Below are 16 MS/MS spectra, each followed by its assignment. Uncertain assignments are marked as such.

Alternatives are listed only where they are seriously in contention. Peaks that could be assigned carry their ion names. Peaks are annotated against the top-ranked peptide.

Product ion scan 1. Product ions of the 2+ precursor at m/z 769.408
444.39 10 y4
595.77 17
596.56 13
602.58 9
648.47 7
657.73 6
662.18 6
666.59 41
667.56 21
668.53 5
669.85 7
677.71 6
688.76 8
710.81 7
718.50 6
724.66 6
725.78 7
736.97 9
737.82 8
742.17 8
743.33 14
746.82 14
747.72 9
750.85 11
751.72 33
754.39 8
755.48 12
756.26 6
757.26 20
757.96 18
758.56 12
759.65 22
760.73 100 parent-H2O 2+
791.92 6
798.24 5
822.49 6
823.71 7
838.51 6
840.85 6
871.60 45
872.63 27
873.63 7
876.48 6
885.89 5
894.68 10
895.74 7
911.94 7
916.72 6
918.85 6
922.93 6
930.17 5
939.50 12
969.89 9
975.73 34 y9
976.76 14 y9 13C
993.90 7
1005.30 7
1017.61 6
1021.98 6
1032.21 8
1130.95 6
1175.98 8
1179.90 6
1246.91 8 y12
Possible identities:
* QYASIGDM(ox)IVAVVR [0.60]

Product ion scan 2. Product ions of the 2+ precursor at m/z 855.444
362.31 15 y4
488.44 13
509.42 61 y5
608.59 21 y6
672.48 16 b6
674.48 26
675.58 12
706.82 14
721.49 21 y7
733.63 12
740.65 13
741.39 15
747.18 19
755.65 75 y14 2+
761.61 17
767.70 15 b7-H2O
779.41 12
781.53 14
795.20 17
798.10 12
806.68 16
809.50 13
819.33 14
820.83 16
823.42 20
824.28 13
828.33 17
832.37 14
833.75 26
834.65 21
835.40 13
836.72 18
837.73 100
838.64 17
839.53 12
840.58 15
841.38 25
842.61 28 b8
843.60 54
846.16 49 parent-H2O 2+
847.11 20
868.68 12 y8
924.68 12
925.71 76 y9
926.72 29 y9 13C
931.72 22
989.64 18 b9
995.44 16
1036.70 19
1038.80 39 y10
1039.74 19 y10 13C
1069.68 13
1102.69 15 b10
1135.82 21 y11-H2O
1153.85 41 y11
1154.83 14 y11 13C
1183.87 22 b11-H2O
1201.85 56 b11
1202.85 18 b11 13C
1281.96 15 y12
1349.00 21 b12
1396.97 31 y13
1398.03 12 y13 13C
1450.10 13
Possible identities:
* TVIDQDLGM(ox)LVFTGGK [0.99]
PTMs: oxidation on M9
Elemental formula: C75H124N18O25S
Calculated mass: 1708.8706 Da
Share of listed intensity explained: 51%
Bonds covered: 11 of 15
From protein: O-methyltransferase domain-containing protein (SELMODRAFT_271774, D8SPZ8)
Species: Selaginella moellendorffii

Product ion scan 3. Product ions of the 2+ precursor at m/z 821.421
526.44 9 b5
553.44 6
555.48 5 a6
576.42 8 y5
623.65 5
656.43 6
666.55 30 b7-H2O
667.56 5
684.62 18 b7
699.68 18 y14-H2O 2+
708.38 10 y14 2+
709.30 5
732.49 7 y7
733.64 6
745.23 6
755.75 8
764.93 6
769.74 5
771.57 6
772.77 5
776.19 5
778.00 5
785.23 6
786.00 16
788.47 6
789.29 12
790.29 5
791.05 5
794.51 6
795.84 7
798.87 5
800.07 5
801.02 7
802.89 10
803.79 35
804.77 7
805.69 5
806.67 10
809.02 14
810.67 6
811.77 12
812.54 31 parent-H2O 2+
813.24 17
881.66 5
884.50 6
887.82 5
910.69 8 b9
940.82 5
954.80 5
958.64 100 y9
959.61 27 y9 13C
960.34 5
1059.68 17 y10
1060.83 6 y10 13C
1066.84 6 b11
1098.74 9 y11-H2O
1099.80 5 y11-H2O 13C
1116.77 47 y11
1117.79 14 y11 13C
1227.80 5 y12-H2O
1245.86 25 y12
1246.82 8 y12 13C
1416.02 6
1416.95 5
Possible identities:
* ILGLEGTPEGVEDQGK [0.99]
PTMs: none
Elemental formula: C70H116N18O27
Calculated mass: 1640.8257 Da
Share of listed intensity explained: 57%
Bonds covered: 7 of 15
From protein: alpha,alpha-trehalose-phosphate synthase (UDP-forming) (TPS2, D8T2E5)
Species: Selaginella moellendorffii

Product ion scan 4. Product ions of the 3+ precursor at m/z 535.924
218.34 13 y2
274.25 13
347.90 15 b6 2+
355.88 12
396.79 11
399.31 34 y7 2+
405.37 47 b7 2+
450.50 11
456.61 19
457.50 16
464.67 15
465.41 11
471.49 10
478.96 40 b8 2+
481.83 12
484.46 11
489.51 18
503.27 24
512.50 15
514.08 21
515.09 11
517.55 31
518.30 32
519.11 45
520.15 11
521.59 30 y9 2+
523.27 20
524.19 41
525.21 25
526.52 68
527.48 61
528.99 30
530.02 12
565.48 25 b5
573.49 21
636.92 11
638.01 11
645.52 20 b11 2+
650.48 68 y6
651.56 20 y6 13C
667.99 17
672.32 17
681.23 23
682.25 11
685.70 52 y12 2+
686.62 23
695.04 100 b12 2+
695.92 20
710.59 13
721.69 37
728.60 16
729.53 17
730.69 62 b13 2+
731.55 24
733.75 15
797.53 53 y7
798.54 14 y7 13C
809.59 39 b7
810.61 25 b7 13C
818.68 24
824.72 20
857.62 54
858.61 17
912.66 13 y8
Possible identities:
* VHVTQEDFDM(ox)AVAK [0.99]
PTMs: oxidation on M10
Elemental formula: C69H108N18O24S
Calculated mass: 1604.7505 Da
Share of listed intensity explained: 40%
Bonds covered: 8 of 13

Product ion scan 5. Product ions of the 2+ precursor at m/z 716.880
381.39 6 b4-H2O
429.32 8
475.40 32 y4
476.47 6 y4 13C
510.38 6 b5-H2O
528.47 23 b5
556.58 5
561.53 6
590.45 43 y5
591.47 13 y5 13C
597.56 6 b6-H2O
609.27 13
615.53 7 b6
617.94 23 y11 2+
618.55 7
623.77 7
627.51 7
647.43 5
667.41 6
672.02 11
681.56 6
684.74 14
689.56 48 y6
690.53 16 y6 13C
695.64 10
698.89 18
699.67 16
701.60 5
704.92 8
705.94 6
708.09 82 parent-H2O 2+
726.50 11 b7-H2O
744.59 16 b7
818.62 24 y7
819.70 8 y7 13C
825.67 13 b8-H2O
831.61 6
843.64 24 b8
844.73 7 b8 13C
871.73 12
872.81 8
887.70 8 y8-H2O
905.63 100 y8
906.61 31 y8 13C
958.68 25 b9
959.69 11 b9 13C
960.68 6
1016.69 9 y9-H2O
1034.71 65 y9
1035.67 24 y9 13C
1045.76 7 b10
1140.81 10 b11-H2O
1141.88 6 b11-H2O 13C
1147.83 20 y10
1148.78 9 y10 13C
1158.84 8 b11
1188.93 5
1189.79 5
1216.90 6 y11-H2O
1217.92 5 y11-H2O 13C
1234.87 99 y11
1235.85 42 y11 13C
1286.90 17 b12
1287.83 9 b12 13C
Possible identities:
* VVSLESEVDSLQK [0.99]
PTMs: none
Elemental formula: C61H105N15O24
Calculated mass: 1431.7457 Da
Share of listed intensity explained: 82%
Bonds covered: 11 of 12
From protein: Uncharacterized protein (SELMODRAFT_438826, D8QZQ0)
Species: Selaginella moellendorffii

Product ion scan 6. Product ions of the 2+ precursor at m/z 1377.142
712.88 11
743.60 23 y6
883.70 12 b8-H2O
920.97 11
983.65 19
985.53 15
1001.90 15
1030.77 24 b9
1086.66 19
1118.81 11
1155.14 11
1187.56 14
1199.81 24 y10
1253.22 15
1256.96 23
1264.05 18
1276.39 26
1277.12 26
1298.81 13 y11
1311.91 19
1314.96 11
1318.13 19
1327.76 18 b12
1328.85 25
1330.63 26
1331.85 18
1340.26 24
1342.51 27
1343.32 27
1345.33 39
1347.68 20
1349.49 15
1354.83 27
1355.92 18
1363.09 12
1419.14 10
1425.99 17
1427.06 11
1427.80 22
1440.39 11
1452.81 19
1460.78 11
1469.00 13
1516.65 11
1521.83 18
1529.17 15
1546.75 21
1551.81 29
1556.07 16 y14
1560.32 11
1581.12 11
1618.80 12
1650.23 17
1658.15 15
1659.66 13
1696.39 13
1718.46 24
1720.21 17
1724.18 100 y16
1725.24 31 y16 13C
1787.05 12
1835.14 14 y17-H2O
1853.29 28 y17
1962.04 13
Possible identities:
* EIEAEESIEPAEGAVDNQVENVEPR [0.90]
PTMs: none
Elemental formula: C114H181N31O48
Calculated mass: 2752.2675 Da
Share of listed intensity explained: 25%
Bonds covered: 7 of 24
From protein: Uncharacterized protein (SELMODRAFT_444278, D8S8M4)
Species: Selaginella moellendorffii

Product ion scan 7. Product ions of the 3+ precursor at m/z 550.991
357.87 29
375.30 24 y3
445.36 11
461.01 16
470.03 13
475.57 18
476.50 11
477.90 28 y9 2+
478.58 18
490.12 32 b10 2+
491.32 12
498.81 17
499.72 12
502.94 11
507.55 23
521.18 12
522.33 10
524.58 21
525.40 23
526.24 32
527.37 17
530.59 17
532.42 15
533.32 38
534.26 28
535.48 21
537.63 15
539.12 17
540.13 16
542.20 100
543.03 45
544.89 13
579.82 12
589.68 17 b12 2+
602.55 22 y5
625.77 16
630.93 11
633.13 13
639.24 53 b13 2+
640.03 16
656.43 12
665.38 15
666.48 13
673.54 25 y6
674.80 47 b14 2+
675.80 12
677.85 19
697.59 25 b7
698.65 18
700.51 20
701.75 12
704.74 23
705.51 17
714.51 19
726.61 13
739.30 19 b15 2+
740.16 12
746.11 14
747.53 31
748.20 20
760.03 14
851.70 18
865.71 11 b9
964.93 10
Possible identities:
* STGKPILPALAQVAER [0.99]
PTMs: none
Elemental formula: C73H127N21O22
Calculated mass: 1649.9465 Da
Share of listed intensity explained: 23%
Bonds covered: 8 of 15

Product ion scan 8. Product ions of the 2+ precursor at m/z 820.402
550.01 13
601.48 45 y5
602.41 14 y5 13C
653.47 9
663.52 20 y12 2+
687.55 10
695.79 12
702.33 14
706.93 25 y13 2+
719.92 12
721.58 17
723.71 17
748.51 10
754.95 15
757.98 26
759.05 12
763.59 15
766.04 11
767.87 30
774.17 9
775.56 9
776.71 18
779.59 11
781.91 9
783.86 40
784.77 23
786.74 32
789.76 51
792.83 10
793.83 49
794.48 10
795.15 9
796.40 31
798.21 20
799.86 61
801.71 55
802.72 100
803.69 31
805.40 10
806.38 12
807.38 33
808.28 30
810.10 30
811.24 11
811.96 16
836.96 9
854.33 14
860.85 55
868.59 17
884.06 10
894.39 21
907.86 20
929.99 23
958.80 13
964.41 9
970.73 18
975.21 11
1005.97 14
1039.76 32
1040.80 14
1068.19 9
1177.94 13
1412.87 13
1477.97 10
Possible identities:
* VQSPAAQEEVPAEER [0.90]
PTMs: none
Elemental formula: C68H110N20O27
Calculated mass: 1638.7849 Da
Share of listed intensity explained: 8%
Bonds covered: 3 of 14

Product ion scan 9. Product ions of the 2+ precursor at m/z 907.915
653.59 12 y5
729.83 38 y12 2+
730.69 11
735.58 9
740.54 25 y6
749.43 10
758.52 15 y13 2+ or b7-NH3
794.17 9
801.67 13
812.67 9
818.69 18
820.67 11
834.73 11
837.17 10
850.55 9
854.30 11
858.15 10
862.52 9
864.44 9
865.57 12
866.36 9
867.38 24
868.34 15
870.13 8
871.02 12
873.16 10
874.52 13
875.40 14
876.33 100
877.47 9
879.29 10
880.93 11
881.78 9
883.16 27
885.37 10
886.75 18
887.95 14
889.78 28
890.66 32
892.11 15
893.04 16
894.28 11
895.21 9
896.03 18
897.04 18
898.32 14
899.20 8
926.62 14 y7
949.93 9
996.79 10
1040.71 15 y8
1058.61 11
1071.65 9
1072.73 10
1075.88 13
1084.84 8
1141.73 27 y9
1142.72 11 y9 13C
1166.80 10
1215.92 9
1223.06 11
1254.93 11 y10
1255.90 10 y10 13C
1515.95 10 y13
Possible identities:
* WLGGM(ox)LTNWSTM(ox)ETR [0.99]
PTMs: oxidation on M5 and oxidation on M12
Elemental formula: C78H119N21O25S2
Calculated mass: 1813.8127 Da
Share of listed intensity explained: 20%
Bonds covered: 8 of 14

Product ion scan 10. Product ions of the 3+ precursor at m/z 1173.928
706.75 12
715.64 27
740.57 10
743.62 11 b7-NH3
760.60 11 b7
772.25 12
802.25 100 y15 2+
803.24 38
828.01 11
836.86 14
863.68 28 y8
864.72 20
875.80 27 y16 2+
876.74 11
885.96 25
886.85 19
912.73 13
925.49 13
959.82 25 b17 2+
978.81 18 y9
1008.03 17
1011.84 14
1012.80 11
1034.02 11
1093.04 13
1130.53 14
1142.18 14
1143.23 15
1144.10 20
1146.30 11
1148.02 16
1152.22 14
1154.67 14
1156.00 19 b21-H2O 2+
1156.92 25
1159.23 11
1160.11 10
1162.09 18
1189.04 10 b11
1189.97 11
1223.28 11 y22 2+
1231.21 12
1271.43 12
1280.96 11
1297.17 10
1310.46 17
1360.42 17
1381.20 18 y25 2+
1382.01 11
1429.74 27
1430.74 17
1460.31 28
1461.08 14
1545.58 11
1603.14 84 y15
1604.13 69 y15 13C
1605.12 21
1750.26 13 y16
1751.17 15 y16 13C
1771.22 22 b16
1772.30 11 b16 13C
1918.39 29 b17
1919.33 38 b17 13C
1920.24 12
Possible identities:
* QM(ox)ISGLNPM(ox)AIQLLEVFPPESTLDPAVYGTQK [0.90]
PTMs: oxidation on M2 and oxidation on M9
Elemental formula: C157H251N37O50S2
Calculated mass: 3518.7677 Da
Share of listed intensity explained: 44%
Bonds covered: 7 of 31

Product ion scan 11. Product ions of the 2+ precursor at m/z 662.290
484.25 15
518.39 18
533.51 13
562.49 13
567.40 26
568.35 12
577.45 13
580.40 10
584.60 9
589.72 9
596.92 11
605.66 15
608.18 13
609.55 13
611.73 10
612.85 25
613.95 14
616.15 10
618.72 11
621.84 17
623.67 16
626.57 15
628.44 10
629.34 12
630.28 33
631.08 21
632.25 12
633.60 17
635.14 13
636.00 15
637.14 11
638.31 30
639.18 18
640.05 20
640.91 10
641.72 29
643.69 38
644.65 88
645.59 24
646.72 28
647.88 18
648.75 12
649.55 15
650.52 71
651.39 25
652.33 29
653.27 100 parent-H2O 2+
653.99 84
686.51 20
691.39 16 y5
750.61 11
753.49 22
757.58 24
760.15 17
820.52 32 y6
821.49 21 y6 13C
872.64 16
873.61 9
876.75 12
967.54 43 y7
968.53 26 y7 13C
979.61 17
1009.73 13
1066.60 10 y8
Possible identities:
* IGSVM(ox)EEEEER [0.99]
PTMs: oxidation on M5
Elemental formula: C52H86N14O24S
Calculated mass: 1322.5660 Da
Share of listed intensity explained: 18%
Bonds covered: 4 of 10

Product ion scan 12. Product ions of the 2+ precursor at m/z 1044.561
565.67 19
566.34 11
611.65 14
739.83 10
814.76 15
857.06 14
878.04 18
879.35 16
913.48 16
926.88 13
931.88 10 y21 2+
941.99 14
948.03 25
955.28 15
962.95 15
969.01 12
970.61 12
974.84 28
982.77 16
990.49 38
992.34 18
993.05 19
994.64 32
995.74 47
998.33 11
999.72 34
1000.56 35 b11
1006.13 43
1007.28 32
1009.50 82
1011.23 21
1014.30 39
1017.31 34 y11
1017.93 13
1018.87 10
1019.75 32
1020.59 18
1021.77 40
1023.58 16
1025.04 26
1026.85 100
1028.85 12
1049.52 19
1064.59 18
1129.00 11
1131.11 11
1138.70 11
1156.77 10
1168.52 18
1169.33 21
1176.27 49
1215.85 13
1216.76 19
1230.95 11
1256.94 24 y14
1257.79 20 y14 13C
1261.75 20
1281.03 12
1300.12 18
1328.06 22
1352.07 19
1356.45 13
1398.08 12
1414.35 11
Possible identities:
* LIGHTAPAAPAAPAAAGETTATK [0.60]

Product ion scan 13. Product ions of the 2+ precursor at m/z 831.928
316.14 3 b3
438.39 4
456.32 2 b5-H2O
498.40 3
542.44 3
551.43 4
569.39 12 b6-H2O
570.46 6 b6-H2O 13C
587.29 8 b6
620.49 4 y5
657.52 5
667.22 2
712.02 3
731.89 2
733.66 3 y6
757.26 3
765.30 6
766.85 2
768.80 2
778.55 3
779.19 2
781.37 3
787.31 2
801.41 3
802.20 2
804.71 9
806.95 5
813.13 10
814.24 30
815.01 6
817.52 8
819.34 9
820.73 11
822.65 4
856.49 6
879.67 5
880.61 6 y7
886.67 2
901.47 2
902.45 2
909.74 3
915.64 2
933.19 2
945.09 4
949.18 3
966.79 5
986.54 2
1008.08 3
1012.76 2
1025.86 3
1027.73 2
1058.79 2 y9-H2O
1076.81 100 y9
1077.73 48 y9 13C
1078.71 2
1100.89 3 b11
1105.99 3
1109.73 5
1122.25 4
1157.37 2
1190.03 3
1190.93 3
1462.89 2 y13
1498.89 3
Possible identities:
* SLDASIPVFLGWDSR [0.99]
PTMs: none
Elemental formula: C76H115N19O23
Calculated mass: 1661.8413 Da
Share of listed intensity explained: 47%
Bonds covered: 7 of 14

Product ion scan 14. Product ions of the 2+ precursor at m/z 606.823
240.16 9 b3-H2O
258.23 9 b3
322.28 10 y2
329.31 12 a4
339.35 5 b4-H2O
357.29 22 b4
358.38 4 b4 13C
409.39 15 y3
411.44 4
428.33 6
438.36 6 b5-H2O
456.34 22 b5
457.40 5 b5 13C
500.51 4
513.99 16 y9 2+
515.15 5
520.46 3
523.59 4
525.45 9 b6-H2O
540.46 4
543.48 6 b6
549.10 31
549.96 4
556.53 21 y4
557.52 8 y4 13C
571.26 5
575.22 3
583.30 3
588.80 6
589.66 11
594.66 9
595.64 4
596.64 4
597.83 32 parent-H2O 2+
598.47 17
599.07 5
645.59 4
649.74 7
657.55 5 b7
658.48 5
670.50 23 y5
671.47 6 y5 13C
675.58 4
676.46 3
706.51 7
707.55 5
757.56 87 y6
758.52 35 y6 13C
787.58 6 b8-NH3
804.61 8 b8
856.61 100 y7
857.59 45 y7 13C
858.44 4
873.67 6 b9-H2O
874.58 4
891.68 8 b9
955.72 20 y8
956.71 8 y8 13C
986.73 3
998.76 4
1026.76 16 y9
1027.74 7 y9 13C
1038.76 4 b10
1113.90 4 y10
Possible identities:
* VSAVVSNFSFR [0.99]
PTMs: none
Elemental formula: C55H85N15O16
Calculated mass: 1211.6299 Da
Share of listed intensity explained: 77%
Bonds covered: 10 of 10
From protein: NADH-ubiquinone oxidoreductase 21kDa subunit N-terminal domain-containing protein (SELMODRAFT_229708, D8TAT4)
Species: Selaginella moellendorffii

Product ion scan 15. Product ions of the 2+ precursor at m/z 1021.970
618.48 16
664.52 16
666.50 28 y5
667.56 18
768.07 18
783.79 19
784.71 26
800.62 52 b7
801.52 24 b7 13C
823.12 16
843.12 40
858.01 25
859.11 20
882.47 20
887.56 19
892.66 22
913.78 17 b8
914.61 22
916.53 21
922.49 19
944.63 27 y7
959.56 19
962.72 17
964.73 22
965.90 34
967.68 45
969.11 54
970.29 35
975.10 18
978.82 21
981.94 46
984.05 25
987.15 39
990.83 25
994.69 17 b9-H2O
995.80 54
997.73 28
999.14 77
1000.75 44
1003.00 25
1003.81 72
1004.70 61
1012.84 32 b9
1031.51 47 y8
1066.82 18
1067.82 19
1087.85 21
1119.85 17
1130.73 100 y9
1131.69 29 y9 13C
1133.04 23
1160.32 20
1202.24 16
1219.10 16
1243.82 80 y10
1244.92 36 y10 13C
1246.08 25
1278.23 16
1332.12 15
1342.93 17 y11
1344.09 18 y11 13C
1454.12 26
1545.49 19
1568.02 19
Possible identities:
* TDIEQNVIVSDYTQM(ox)DR [0.90]
PTMs: oxidation on M15
Elemental formula: C84H135N23O34S
Calculated mass: 2041.9262 Da
Share of listed intensity explained: 28%
Bonds covered: 6 of 16

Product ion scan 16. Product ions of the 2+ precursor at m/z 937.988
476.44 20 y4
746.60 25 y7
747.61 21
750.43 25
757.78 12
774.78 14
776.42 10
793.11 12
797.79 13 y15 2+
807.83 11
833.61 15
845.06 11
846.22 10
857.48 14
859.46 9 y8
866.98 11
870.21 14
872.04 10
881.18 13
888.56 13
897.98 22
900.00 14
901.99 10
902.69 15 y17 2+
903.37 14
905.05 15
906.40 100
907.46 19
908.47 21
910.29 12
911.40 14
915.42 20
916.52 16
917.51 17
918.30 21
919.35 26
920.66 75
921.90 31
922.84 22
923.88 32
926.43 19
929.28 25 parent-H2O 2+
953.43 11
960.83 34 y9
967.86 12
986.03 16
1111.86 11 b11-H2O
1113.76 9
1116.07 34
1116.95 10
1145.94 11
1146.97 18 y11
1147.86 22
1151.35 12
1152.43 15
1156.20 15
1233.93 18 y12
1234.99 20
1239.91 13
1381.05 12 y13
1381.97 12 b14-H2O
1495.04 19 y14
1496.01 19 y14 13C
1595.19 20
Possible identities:
* APIVNM(ox)SGETINGVTSIR [0.99]
PTMs: oxidation on M6
Elemental formula: C78H135N23O28S
Calculated mass: 1873.9568 Da
Share of listed intensity explained: 21%
Bonds covered: 10 of 17

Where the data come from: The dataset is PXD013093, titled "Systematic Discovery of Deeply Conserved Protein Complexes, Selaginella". Sample from Selaginella moellendorffii. enzyme=trypsin. Acquisition instrument: Orbitrap Fusion Lumos. Fragment m/z values are accurate only to about 0.5.